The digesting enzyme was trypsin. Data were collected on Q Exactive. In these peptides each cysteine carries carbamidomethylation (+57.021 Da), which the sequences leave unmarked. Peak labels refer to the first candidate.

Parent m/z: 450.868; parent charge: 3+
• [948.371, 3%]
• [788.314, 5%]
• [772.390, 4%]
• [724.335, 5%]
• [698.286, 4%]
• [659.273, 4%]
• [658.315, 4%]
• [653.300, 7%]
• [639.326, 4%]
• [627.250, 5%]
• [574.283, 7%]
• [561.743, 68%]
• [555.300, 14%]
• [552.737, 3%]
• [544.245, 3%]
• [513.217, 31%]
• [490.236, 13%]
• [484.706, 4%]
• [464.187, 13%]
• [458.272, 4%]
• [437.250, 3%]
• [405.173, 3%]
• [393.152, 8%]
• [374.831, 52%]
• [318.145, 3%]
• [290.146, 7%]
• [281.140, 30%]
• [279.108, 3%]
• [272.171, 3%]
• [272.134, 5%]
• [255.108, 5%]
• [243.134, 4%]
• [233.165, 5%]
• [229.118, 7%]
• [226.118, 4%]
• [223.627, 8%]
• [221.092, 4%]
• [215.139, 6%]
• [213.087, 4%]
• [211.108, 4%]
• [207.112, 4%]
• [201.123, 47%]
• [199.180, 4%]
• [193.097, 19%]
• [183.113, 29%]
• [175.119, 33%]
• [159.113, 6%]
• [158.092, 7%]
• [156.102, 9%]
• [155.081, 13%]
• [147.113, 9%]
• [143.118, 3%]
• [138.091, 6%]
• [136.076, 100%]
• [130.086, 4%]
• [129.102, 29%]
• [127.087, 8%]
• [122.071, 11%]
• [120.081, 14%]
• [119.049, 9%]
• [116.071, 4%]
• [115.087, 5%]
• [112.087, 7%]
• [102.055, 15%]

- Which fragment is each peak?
  y1 +R at 175.119; y2 +D at 290.146; y3++ +R at 223.627; y4++ +D at 281.140; y7++ +YED at 484.706; y8++ +G at 513.217; y9++ +P at 561.743; y9+++ at 374.831; b2 +EV at 229.118; y1-NH3 at 158.092; y2-H2O at 272.134; y4-NH3 at 544.245; y5-NH3 at 659.273; y6-NH3 at 788.314; y9-H2O++ at 552.737; b2-H2O at 211.108; a1 at 102.055; a2 at 201.123; internal PG-CO at 127.087; internal PG at 155.081; internal GY-CO at 193.097; internal GY at 221.092; internal PGY at 318.145; R-NH3 immonium at 112.087; Y immonium at 136.076

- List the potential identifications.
  EVPGYEDDRDR
Confidence: firm